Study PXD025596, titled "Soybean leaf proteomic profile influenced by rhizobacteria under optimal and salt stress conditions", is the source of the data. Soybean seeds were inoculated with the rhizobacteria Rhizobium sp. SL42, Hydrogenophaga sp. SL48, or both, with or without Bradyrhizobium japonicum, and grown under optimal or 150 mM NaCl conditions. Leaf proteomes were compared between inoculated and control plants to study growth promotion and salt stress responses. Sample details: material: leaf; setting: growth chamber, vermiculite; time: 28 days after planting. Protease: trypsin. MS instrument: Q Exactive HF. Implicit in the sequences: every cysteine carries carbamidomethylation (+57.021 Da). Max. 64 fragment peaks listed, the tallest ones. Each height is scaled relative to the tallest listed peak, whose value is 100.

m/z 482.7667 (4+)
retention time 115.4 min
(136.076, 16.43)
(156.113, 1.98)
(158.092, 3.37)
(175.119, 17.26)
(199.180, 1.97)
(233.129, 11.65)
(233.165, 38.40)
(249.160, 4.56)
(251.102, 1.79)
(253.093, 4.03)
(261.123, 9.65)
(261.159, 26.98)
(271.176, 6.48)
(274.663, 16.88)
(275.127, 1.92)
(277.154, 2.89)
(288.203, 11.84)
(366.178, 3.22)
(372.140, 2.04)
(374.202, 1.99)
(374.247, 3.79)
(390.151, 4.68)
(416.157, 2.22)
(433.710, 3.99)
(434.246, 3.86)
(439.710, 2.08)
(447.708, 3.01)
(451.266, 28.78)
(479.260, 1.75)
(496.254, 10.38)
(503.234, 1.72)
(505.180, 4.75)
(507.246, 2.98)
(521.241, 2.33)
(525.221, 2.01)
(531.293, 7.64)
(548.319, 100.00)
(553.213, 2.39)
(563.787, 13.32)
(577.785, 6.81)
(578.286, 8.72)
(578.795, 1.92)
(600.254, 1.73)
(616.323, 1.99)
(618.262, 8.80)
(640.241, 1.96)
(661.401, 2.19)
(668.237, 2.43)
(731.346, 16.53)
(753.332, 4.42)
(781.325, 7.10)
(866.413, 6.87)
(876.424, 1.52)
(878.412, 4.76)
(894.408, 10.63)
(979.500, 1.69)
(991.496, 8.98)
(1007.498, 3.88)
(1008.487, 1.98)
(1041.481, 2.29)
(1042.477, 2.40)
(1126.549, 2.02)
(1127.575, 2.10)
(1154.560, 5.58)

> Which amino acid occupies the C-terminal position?
R, that is, arginine.

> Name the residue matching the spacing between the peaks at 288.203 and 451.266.
The separation is 163.063, consistent with tyrosine (Y) at residue mass 163.063.

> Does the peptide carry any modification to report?
None to report.

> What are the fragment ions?
175.119 [y1+]; 288.203 [y2+]; 451.266 [y3+]; 548.319 [y4+]; 274.663 [y4++]; 661.401 [y5+]; 261.159 [b2+]; 374.247 [b3+]; 991.496 [b8+]; 496.254 [b8++]; 1154.560 [b9+]; 577.785 [b9++]; 158.092 [y1-NH3+]; 271.176 [y2-NH3+]; 531.293 [y4-NH3+]; 233.165 [a2+]; 233.129 [PY-CO internal]; 249.160 [YL-CO internal]; 253.093 [DH internal]; 261.123 [PY internal]; 275.127 [HH internal]; 277.154 [YL internal]; 366.178 [LDH internal]; 390.151 [DHH internal]; 416.157 [HDY internal]; 479.260 [ILDH internal]; 503.234 [LDHH internal]; 505.180 [DHHD internal]; 553.213 [HHDY internal]; 136.076 [Imm-Y]; 578.286 [b9++ isotope]

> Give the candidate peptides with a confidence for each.
LFILDHHDYLIPYLR (99%)

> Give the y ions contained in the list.
y1, y2, y3, y4 and y5.

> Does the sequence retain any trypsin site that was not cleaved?
The peptide contains none.